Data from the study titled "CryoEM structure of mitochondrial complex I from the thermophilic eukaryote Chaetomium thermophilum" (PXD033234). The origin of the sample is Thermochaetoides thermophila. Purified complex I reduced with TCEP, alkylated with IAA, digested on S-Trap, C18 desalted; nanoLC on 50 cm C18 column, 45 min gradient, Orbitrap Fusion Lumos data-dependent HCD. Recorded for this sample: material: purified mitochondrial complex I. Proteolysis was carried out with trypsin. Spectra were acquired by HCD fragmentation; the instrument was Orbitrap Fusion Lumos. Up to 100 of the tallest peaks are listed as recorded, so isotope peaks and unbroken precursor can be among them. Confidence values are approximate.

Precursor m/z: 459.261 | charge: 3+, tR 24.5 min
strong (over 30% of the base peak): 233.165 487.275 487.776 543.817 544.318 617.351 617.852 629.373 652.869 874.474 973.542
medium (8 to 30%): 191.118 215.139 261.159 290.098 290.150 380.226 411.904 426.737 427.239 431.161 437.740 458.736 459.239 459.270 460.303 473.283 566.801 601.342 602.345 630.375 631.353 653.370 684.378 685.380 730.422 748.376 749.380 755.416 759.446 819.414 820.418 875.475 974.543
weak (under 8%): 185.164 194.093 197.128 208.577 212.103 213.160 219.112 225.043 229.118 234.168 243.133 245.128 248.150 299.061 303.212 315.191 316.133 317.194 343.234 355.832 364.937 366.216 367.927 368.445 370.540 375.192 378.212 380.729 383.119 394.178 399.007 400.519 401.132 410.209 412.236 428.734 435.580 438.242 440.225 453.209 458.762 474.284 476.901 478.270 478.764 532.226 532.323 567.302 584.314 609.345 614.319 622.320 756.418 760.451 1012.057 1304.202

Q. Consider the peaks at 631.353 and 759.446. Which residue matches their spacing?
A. Difference 128.093, in line with lysine (K) (residue mass 128.095).

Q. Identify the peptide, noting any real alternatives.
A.
1. AAFIVDKARQEK	99%

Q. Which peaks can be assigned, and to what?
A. y8^2 at 487.275; y10^2 at 617.351; y9^2 at 543.817; y10^2 M+1 at 617.852; y8^2 M+1 at 487.776; y9^2 M+1 at 544.318; int(FI-CO) at 233.165; y11^2 at 652.869; y7 at 874.474; y8 at 973.542; int(FI) at 261.159; y11^2 M+1 at 653.370; y7^2 at 437.740; y5 at 631.353; y6 at 759.446; y6^2 at 380.226; y7 M+1 at 875.475; y10^3 at 411.904; b3 at 290.150; y8 M+1 at 974.543; int(AF-CO) at 191.118; int(AF) at 219.112; b9-NH3^2 at 478.270; y6^2 M+1 at 380.729; y10^3 M+1 at 412.236; y7^2 M+1 at 438.242; y8-NH3^2 at 478.764; int(IV-CO) at 185.164; y6 M+1 at 760.451; y11^3 at 435.580; int(IV) at 213.160; y7-H2O^2 at 428.734; y5-NH3 at 614.319; int(FI-CO) M+1 at 234.168